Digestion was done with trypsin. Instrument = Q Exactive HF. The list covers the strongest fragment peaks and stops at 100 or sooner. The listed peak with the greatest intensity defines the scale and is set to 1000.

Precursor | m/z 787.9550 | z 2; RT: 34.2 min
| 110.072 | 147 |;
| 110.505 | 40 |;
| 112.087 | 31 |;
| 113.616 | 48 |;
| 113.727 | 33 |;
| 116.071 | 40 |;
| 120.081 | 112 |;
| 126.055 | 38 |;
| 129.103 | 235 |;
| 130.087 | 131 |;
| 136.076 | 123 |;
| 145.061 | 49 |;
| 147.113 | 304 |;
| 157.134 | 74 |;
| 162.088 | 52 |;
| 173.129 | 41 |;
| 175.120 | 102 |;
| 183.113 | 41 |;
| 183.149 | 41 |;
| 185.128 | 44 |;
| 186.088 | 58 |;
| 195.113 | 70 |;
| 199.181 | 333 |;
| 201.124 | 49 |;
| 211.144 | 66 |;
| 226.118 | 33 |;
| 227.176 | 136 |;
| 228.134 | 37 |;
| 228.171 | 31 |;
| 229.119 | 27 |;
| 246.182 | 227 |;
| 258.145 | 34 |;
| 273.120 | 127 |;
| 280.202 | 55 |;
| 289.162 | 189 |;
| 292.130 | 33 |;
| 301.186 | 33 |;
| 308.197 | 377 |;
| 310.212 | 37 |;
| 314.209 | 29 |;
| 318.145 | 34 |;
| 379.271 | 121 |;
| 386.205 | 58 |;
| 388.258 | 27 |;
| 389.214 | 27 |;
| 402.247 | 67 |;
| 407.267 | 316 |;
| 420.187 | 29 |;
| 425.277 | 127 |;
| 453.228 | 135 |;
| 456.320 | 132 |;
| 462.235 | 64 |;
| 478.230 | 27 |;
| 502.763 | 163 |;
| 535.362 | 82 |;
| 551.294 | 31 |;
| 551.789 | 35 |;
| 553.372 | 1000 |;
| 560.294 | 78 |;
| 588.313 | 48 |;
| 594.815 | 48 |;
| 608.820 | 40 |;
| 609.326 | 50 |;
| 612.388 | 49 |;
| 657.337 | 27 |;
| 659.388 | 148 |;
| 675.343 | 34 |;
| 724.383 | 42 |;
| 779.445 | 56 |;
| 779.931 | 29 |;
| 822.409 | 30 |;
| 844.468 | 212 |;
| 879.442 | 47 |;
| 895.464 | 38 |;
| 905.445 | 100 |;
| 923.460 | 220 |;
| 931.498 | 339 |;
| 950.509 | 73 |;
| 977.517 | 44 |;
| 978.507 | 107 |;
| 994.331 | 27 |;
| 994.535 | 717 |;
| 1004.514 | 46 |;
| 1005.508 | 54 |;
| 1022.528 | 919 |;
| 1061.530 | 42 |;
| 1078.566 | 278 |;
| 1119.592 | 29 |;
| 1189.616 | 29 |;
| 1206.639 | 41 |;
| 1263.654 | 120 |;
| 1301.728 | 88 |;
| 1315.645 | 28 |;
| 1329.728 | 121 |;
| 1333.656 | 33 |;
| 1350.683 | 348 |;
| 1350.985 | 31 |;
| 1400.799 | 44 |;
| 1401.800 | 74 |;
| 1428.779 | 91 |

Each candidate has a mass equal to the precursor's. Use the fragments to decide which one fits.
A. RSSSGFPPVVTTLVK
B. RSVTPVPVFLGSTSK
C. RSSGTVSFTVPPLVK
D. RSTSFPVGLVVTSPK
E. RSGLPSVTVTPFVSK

C, which is RSSGTVSFTVPPLVK.

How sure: 0.99
Matched peaks: R-NH3 immonium 112.09, F immonium 120.08, y1-H2O 129.10, y1-NH3 130.09, y1 147.11, y2-H2O 228.17, y2 246.18, int GTV 258.15, int PPL 308.20, int PLV 310.21, int VPPL 407.27, b9-H2O++ 453.23, y4 456.32, b9++ 462.24, b10-H2O++ 502.76, b11-H2O++ 551.29, y5 553.37, b11++ 560.29, b6 588.31, b12++ 608.82, b12++ 13C 609.33, b7-H2O 657.34, b7 675.34, precursor-NH3++ 779.45, b8 822.41, a9 895.46, b9-H2O 905.45, b9 923.46, a10 994.54, b10-H2O 1004.51, b10-NH3 1005.51, b10 1022.53, b11 1119.59, a13 1301.73, b13 1329.73, a14 1400.80, a14 13C 1401.80, b14 1428.78
Looks chimeric with: LISGQFSGQGSLIGGR (2+, m/z 788.93): y1 175.12, b2 227.18, y3 289.16, b3 314.21, y4 402.25, y7 659.39, y9 844.47, y10 931.50, y11 1078.57, y13 1263.65, y14 1350.68